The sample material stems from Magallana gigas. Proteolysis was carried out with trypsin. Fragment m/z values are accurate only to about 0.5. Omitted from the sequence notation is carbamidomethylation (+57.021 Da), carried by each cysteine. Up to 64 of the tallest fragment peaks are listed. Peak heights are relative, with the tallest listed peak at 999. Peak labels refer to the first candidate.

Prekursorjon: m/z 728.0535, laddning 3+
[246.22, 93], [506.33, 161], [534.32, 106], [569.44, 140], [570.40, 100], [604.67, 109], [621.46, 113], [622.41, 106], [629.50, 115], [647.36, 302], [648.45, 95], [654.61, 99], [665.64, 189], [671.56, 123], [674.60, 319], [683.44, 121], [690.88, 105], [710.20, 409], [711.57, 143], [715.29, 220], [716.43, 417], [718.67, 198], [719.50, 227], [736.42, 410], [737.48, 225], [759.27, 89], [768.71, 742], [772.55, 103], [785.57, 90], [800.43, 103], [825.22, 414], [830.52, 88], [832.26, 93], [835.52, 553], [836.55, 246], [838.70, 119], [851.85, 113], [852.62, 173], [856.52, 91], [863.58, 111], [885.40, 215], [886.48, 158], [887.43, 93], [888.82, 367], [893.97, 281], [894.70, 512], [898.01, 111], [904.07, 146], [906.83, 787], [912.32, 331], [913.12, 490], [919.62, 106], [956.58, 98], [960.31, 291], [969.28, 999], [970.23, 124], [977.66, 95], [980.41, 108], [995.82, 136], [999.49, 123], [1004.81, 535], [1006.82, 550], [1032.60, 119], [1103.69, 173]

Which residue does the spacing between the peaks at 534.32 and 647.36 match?
The residue matching the gap of 113.04 is leucine or isoleucine (L/I), residue mass 113.08.

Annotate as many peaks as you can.
969.28 = b17++, 906.83 = y15++, 768.71 = y13++, 835.52 = y7+, 1006.82 = y17++, 1004.81 = b18++, 825.22 = y14++, 736.42 = y6+, 912.32 = b16++, 674.60 = b12++, 647.36 = b6+, 836.55 = y7+ isotope, 737.48 = y6+ isotope, 665.64 = b12-H2O++, 506.33 = y4+, 629.50 = b6-H2O+, 621.46 = y5+, 534.32 = b5+, 772.55 = b14-H2O++, 648.45 = b6+ isotope, 246.22 = y2+

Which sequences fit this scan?
AVTVYLPFVEEVVDDFIAR, very strong, 99%